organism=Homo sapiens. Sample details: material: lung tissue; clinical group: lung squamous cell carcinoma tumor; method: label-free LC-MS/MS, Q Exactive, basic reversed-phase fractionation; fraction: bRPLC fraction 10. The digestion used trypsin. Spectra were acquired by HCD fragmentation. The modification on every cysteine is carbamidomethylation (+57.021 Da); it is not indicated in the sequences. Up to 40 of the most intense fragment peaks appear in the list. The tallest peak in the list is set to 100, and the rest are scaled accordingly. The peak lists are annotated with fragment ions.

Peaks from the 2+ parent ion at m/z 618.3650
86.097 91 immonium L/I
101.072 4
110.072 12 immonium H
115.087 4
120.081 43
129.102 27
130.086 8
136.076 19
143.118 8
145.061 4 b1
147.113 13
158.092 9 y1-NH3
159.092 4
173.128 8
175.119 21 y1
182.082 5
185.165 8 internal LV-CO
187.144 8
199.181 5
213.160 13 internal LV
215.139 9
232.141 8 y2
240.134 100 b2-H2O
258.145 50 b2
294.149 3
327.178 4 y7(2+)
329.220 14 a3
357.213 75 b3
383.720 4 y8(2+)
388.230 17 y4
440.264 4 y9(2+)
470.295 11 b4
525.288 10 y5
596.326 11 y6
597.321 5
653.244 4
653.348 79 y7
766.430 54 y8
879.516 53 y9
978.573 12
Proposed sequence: (+43.01)-TLVLLGAHGVGR - 99%
Mods: carbamylation on the N-terminus
Calculated monoisotopic mass: 1234.7146 Da
Bonds covered: 10 of 11
Protein: Peripheral plasma membrane protein CASK (CASK, O14936)
Residues: 741-752